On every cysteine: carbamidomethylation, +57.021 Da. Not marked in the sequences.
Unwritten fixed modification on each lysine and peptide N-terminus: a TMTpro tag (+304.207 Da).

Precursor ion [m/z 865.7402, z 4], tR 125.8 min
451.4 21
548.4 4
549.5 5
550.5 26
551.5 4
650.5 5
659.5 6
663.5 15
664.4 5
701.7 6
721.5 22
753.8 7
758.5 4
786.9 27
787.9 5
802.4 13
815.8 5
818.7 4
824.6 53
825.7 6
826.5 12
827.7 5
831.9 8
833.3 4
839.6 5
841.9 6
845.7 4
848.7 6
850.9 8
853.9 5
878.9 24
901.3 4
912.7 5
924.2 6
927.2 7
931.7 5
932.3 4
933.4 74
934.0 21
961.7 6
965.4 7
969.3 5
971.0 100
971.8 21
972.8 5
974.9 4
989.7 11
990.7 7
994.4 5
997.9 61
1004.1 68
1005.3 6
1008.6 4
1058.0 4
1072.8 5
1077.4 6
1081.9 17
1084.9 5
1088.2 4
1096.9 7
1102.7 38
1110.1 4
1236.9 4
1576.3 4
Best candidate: ILDESHSIDKDNGEPVIYYLVK (strong, 90%)
Mods: only the fixed ones
Formula: C139[13C]21H254N30[15N]6O47
Error: +5.7 ppm
Share of listed intensity explained: 62%
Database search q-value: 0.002
From protein: Chromodomain-helicase-DNA-binding protein 8 (CHD8, Q9HCK8)
Residues the ladder does not order: I1-D11, N12-E14, P15-V16
Peak assignments: 451.4 (y1), 550.5 (y2), 551.5 (y2 isotope), 663.5 (y3), 664.4 (y3 isotope), 721.5 (b14³⁺), 786.9 (b16³⁺), 824.6 (b17³⁺), 826.5 (y4), 827.7 (y4 isotope), 878.9 (b18³⁺), 931.7 (b11²⁺), 933.4 (b19³⁺), 971.0 (b20³⁺), 989.7 (y5), 990.7 (y5 isotope), 1004.1 (b21³⁺), 1081.9 (b14²⁺), 1102.7 (y6)

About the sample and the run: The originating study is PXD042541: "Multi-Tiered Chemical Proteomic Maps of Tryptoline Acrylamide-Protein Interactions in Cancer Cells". Sample organism: Homo sapiens. Sample details: strain: Ramos; material: cells. The protein sample was treated with trypsin for digestion. Fragmented using CID. The fragment scans are low resolution (about ±0.5 m/z).